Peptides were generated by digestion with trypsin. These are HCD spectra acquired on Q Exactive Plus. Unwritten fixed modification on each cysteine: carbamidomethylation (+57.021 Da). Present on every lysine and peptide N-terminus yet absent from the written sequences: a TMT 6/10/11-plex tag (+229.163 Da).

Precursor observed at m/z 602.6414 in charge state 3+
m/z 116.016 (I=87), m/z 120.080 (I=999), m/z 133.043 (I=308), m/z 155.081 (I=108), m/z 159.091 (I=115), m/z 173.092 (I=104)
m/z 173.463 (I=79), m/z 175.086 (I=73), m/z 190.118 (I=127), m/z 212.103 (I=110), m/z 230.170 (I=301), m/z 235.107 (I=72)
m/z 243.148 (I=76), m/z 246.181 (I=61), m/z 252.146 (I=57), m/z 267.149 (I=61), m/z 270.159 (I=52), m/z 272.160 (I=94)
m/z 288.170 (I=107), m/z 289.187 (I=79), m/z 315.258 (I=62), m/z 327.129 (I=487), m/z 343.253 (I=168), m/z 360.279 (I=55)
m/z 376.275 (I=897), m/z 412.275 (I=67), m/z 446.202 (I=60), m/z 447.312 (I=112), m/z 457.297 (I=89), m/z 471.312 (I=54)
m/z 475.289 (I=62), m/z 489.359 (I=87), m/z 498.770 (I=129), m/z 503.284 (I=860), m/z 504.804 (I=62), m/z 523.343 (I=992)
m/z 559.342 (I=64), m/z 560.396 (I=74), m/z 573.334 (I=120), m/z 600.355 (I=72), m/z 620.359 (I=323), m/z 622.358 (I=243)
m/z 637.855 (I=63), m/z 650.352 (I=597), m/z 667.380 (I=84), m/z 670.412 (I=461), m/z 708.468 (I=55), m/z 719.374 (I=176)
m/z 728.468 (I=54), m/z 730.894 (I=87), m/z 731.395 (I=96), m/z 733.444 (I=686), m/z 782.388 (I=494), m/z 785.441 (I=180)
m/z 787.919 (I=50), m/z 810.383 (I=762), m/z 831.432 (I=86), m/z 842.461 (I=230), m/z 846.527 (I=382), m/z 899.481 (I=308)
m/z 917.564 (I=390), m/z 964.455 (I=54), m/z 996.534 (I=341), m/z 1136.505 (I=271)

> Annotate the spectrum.
mz,ion
376.275,y1
523.343,y2
670.412,y3
785.441,y4
842.461,y5
899.481,y6
996.534,y7
498.770,y7++
343.253,b1
503.284,b2
650.352,b3
810.383,b4
964.455,b6
1136.505,b8
315.258,a1
475.289,a2
622.358,a3
782.388,a4
155.081,internal PG
212.103,internal PGG
327.129,internal PGGD
120.080,imm F
133.043,imm C(cam)
230.170,whole tag

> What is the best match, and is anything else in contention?
* LCFCPGGDFFK (99%)

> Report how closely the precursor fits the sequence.
-1.2 ppm, based on a calculated m/z of 602.6422.

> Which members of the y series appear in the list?
y1, y2, y3, y4, y5, y6 and y7.